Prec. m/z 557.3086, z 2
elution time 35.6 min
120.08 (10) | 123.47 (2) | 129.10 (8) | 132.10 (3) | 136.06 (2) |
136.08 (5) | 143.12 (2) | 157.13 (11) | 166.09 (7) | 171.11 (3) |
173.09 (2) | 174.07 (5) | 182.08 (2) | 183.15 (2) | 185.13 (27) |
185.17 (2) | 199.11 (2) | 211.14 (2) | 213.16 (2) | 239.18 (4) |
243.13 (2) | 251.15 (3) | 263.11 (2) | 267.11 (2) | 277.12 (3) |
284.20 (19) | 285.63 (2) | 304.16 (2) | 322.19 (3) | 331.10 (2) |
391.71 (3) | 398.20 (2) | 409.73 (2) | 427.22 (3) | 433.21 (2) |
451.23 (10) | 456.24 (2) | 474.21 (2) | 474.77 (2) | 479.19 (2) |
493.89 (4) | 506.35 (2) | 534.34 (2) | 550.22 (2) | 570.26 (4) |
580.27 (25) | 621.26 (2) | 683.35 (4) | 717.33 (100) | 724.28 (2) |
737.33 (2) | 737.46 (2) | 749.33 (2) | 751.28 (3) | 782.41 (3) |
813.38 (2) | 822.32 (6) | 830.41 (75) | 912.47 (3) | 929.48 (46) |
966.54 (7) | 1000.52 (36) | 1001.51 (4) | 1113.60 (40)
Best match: IAVLHEERF
Estimated confidence: 99%
Runners-up: none found
Elemental formula: C51H80N14O14 | Calculated monoisotopic mass: 1112.5978 Da | Precursor error: +4.3 ppm | Intensity explained: 76% | Bond coverage: 8 of 8 | Protein: Immediate early response 3-interacting protein 1 (IER3IP1, Q9Y5U9) | Location: 19-27 | Order taken from the database: none
Fragment ions: internal-AV-CO at 143.12, a2+ at 157.13, y1+ at 166.09, internal-AV at 171.11, b2+ at 185.13, internal-VL-CO at 185.17, internal-VL at 213.16, internal-LH at 251.15, internal-HE at 267.11, b3+ at 284.20, y2+ at 322.19, y3+ at 451.23, y7-H2O++ at 456.24, b8++ at 474.77, b5+ at 534.34, y4+ at 580.27, y5+ at 717.33, y6+ at 830.41, y7+ at 929.48, y8+ at 1000.52, parent+ at 1113.60

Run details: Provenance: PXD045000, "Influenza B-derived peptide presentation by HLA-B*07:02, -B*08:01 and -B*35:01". The biological material was derived from Homo sapiens. Proteolytic digestion was not part of the sample preparation. Mass spectrometer: Q Exactive.